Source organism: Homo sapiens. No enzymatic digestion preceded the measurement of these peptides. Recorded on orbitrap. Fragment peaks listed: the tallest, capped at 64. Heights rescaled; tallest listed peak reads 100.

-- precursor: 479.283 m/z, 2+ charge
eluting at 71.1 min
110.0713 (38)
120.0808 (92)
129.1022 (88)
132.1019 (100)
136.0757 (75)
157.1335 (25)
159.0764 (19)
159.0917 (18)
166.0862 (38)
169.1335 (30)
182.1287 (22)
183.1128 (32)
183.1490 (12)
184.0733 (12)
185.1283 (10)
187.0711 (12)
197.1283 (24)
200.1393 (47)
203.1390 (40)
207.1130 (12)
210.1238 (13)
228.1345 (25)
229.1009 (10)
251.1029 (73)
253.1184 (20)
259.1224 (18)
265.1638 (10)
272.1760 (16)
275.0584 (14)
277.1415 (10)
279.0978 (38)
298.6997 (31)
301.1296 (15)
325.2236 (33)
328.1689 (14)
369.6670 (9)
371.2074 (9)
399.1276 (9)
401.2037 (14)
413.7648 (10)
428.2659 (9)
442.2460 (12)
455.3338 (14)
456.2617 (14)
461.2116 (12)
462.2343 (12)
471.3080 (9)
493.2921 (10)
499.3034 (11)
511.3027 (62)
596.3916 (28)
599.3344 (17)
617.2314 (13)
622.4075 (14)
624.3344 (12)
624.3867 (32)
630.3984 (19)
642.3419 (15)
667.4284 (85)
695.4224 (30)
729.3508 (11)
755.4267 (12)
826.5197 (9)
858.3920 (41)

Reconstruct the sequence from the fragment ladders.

The precursor's neutral mass is 956.551 Da, given m/z 479.283 and charge 2+.

y series (read from the C-terminus; start 19.018, water plus a proton):
y1 132.1019: +113.0841 = L/I
y2 203.1390: +71.0371 = A
y(n) 630.3984: +427.2594 = a stretch of undetermined residues
y(n) 826.5197: +196.1213 = perhaps P + V (order unknown)
MH+ - last y ion: 131.04 = M

b ladder from the N-terminus, baseline proton = 1.007:
b2 229.1009: +228.0936 = perhaps D + L/I, or E + V, or M + P, or N + N (order unknown)
b3 328.1689: +99.0680 = V
b4 456.2617: +128.0928 = K
b5 642.3419: +186.0802 = W
b6 755.4267: +113.0848 = L/I
Final b -> MH+ less water: 184.12 = perhaps A + L/I (order unknown)

The complement of y 826.5197 lies 97.05 from b 229.1009: P

The matching sequence is MPVKWIAI, which has a calculated mass of 956.552 Da. The steps do not tell L from I, so the letters chosen there are not shown by the ladders.

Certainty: 0.99
What each peak is:
mz,ion
132.1019,y1
203.1390,y2
630.3984,y5
826.5197,y7
413.7648,y7^2
229.1009,b2
328.1689,b3
456.2617,b4
642.3419,b5
755.4267,b6
185.1283,y2-H2O
624.3344,b5-H2O
428.2659,a4
159.0917,Imm-W